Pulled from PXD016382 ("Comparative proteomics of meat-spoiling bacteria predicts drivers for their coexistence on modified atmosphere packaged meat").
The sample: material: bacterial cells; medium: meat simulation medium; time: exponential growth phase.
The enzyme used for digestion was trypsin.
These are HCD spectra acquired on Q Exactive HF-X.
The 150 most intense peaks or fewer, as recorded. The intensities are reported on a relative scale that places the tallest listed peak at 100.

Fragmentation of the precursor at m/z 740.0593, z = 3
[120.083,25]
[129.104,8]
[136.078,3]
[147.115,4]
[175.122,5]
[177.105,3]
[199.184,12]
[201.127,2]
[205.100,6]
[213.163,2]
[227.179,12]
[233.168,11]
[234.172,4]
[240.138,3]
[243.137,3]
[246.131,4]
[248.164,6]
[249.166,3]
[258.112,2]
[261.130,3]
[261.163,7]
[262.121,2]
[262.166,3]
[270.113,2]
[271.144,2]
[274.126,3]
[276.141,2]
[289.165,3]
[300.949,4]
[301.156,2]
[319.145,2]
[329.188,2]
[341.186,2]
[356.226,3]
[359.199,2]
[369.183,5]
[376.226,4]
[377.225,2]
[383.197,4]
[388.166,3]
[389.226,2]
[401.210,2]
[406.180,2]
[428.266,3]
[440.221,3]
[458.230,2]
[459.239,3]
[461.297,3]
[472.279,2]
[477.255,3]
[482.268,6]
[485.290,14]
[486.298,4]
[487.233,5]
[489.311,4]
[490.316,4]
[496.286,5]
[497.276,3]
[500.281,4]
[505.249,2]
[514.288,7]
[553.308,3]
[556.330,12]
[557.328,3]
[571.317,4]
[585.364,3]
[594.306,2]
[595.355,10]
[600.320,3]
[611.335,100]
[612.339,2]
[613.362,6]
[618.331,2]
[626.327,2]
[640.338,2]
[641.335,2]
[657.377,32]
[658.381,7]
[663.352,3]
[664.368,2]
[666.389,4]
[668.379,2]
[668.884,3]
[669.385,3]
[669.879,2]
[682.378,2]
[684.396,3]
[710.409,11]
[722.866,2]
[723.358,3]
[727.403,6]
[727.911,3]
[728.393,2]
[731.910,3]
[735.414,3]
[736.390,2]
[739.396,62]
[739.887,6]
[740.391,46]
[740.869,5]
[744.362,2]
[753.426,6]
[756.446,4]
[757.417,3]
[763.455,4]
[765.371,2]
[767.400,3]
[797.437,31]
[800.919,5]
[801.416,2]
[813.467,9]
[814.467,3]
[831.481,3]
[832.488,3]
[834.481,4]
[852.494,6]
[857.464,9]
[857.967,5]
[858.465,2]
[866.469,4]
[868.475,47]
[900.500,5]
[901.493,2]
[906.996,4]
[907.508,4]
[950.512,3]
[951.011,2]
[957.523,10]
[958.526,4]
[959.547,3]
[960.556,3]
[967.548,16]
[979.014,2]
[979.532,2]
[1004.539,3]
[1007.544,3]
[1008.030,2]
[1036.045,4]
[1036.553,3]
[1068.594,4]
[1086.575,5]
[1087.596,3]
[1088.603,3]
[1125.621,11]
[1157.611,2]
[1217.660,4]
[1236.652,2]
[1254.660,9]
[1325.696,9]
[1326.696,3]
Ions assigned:
m/z 120.083: immonium F
m/z 175.122: y(1)
m/z 177.105: a(2)
m/z 205.100: b(2)
m/z 240.138: PAA internal
m/z 258.112: AEG internal
m/z 262.121: b(3)
m/z 301.156: GGSV internal
m/z 319.145: b(4)
m/z 329.188: y(7)(2+)
m/z 369.183: PAAE internal
m/z 388.166: b(5)-18
m/z 389.226: LM[+15.9949]K internal
m/z 406.180: b(5)
m/z 428.266: y(4)
m/z 477.255: a(6)
m/z 485.290: y(5)
m/z 486.298: y(5) M+1
m/z 487.233: b(6)-18
m/z 505.249: b(6)
m/z 556.330: y(6)
m/z 600.320: b(7)-18
m/z 618.331: b(7)
m/z 657.377: y(7)
m/z 658.381: y(7) M+1
m/z 663.352: y(15)(2+)
m/z 722.866: b(16)-18(2+)
m/z 723.358: b(16)-17(2+)
m/z 727.403: y(16)(2+)
m/z 727.911: y(16)(2+) M+1
m/z 756.446: y(8)
m/z 765.371: b(8)
m/z 800.919: y(17)(2+)
m/z 801.416: y(17)(2+) M+1
m/z 813.467: y(9)
m/z 814.467: y(9) M+1
m/z 857.464: y(18)(2+)
m/z 857.967: y(18)(2+) M+1
m/z 858.465: y(18)(2+) M+2
m/z 900.500: y(10)
m/z 906.996: y(19)(2+)
m/z 950.512: y(20)(2+)
m/z 951.011: y(20)(2+) M+1
m/z 957.523: y(11)
m/z 958.526: y(11) M+1
m/z 979.014: y(21)(2+)
m/z 1007.544: y(22)(2+)
m/z 1036.045: y(23)(2+)
m/z 1036.553: y(23)(2+) M+1
m/z 1068.594: b(12)-64
m/z 1086.575: y(12)
m/z 1157.611: y(13)
m/z 1254.660: b(14)-64
m/z 1325.696: y(15)
m/z 1326.696: y(15) M+1
Best candidate: FGGGSVLM[+15.9949]KPAAEGSGVTAGGPVR 0.99
Formula: C95H156N28O31S; Theoretical neutral mass: 2217.1212 Da; Precursor mass error: +15.7 ppm; Explained intensity: 31%; Cleavages seen: 20 of 23; Protein: Small ribosomal subunit protein uS5 (rpsE, A0A1D2L5F4); Residues: 90-113; Protein's organism: Brochothrix thermosphacta; Measured neutral mass: 2217.156 Da; Peptide ends: one end was not made by the enzyme; Residues the ladder does not order: P10-A11, G21-V23